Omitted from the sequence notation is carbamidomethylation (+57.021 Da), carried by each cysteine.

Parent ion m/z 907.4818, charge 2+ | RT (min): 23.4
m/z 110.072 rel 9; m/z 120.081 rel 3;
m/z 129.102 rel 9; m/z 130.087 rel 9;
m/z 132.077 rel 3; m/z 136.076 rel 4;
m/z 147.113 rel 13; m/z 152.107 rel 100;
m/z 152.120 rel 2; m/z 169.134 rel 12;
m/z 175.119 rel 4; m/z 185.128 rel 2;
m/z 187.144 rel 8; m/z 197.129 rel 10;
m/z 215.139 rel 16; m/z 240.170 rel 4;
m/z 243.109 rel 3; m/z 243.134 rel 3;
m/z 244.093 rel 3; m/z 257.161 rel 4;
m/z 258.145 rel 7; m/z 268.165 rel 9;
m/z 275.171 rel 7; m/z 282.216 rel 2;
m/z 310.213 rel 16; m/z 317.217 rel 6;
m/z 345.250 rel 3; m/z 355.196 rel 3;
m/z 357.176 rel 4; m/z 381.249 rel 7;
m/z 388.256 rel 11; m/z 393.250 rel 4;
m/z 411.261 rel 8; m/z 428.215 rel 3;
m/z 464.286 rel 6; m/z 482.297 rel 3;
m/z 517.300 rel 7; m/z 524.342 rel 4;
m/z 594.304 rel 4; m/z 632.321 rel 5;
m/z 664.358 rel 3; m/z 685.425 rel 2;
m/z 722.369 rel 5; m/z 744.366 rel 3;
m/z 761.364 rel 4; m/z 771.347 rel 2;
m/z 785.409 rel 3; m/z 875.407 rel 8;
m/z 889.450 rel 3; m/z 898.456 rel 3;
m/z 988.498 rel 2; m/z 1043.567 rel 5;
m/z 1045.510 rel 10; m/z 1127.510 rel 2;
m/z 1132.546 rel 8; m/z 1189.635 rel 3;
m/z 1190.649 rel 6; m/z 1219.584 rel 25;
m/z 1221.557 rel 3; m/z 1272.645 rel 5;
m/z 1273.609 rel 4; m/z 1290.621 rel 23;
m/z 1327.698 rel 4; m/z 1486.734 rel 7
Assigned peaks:
- 147.113: y1
- 275.171: y2
- 388.256: y3
- 517.300: y4
- 632.321: y5
- 761.364: y6
- 875.407: y7
- 988.498: y8
- 1045.510: y9
- 1132.546: y10
- 1219.584: y11
- 1290.621: y12
- 1486.734: y13
- 215.139: b2
- 524.342: b4
- 129.102: y1-18
- 130.087: y1-17
- 257.161: y2-18
- 258.145: y2-17
- 1273.609: y12-17
- 197.129: b2-18
- 310.213: b3-18
- 187.144: a2
- 240.170: internal-K(+68.03)A-28
- 243.134: internal-EI
- 244.093: internal-NE
- 268.165: internal-K(+68.03)A
- 355.196: internal-K(+68.03)AS
- 357.176: internal-LNE
- 381.249: internal-IK(+68.03)A
- 393.250: internal-TIK(+68.03)-18
- 411.261: internal-TIK(+68.03)
- 482.297: internal-TIK(+68.03)A
Ranked matches:
1. ITIK(+68.03)ASSGLNEDEIQK, confident, 99%
Mods: crotonylation on K4 | Molecular formula: C78H132N20O29 | Mass error: +1.2 ppm | Explained intensity: 55% | From protein: Chaperone protein DnaK (dnaK, P0A6Z0) | Observed mass: 1812.949 Da | Order not fixed by the main ion series: I1-T2

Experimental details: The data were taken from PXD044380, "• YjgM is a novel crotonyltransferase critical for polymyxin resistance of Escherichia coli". Derived from Escherichia coli. Conditions of this sample: material: whole-cell protein; genotype: wild type; extract: crotonyl-lysine peptide enrichment. Protease for the digest: trypsin. Note that the data were acquired on Q Exactive with HCD fragmentation.